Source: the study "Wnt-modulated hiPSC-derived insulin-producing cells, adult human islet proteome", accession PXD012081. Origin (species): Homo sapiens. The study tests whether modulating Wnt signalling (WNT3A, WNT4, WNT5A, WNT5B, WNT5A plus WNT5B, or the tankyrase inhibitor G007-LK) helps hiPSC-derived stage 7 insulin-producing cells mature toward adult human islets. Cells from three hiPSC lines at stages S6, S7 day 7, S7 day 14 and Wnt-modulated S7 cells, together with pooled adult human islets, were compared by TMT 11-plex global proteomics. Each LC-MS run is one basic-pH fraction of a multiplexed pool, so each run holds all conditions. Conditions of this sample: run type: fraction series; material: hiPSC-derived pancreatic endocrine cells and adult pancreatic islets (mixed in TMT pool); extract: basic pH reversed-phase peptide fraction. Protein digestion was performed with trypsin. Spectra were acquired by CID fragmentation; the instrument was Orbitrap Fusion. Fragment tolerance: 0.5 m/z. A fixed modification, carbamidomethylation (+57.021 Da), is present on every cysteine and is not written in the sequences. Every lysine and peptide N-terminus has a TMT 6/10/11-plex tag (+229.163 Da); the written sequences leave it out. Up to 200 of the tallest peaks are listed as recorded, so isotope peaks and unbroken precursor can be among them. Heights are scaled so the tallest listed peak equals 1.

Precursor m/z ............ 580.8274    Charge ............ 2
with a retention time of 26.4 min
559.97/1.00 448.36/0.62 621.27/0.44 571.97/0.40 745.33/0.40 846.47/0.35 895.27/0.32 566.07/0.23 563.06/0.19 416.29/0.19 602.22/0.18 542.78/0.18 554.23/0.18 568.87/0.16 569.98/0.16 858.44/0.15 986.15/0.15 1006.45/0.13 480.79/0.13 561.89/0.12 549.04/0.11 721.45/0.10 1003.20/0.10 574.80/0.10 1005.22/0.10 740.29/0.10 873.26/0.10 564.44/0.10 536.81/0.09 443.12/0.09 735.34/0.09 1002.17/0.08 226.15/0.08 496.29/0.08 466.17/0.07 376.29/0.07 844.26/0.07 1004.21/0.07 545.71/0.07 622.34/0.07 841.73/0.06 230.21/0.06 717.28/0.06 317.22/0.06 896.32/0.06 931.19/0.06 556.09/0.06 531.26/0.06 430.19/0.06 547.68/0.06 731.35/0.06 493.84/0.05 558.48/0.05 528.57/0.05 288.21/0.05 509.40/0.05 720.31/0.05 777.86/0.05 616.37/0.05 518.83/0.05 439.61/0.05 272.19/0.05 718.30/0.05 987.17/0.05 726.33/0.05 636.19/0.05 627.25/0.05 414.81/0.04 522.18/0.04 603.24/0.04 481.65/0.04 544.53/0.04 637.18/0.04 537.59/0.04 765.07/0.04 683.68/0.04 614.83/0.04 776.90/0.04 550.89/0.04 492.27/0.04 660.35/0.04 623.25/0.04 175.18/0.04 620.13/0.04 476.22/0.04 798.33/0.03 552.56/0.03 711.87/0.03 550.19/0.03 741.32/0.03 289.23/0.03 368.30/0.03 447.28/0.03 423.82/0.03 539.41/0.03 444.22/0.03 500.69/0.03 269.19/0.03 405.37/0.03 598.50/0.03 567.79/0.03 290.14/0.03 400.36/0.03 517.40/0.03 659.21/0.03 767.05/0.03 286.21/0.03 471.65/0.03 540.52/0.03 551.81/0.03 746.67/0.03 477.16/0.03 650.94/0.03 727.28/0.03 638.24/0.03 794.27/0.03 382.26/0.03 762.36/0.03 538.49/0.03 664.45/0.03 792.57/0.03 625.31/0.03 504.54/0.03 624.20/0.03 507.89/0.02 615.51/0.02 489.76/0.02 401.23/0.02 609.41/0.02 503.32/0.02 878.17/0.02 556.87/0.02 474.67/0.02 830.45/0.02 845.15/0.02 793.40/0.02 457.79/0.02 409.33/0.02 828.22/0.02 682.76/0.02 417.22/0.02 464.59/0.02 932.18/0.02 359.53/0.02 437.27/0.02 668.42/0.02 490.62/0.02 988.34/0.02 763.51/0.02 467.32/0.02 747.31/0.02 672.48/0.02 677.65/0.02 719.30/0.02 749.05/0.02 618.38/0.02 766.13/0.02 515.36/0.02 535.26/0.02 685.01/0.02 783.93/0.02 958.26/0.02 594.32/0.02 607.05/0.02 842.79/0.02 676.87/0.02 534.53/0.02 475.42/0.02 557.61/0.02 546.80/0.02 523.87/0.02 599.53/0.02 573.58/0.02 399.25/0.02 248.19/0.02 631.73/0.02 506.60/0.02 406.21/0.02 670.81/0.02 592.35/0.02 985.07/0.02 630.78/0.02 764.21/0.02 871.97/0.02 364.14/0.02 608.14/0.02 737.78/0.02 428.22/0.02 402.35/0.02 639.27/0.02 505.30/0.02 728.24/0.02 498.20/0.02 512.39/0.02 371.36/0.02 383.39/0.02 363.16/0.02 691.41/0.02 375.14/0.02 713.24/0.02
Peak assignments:
| m/z | ion |
|---|---|
| 416.29 | y3+ +LQR |
| 602.22 | y5+ +GE |
| 731.35 | y6+ +E |
| 317.22 | b1+ +S |
| 430.19 | b2+ +L |
| 616.37 | b4+ +EG |
| 745.33 | b5+ +E |
| 858.44 | b6+ +L |
| 531.26 | a3+ |
| 571.97 | precursor-H2O++ |
| 417.22 | y3+ isotope |
| 603.24 | y5+ isotope |
Top candidate: SLEGELQR
Confidence: firm
Formula: C46[13C]4H86N13[15N]O17 | Theoretical neutral mass: 1159.6400 Da | Precursor error: +0.2 ppm | Intensity explained: 14% | Protein's organism: Homo sapiens | Residues whose order the peaks leave open: Q7-R8